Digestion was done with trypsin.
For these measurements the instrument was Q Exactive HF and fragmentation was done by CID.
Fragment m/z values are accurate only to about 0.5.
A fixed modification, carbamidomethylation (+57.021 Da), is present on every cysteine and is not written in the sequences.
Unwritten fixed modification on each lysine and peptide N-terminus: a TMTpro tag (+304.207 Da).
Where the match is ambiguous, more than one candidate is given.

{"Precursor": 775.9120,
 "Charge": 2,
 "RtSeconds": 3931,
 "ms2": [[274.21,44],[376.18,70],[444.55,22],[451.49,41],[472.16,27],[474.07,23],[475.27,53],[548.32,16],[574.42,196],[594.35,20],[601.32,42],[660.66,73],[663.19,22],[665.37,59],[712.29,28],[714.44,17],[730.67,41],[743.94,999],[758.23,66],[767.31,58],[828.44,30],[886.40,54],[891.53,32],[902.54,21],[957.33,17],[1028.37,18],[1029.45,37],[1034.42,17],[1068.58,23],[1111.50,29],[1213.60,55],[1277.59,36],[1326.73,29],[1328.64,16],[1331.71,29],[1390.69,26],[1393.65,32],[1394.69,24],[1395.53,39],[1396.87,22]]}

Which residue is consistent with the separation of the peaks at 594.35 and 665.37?
Between the peaks lies a gap of 71.02, matching alanine (A), for which the residue mass is 71.04.

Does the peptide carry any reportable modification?
Affirmative: oxidation on M2.

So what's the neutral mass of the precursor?
The m/z less the proton mass (1.00728), all multiplied by 2, is 1549.809 Da.

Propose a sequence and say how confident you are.
AM(+15.99)AAPESGLEVR
Probability: 99%

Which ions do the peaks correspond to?
274.21 → y2
376.18 → b1
594.35 → b3
665.37 → b4
886.40 → y8
891.53 → b6
1277.59 → b10

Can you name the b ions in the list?
b1, b3, b4, b6 and b10.

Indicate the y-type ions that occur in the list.
y2 and y8.

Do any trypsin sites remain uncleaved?
It has none.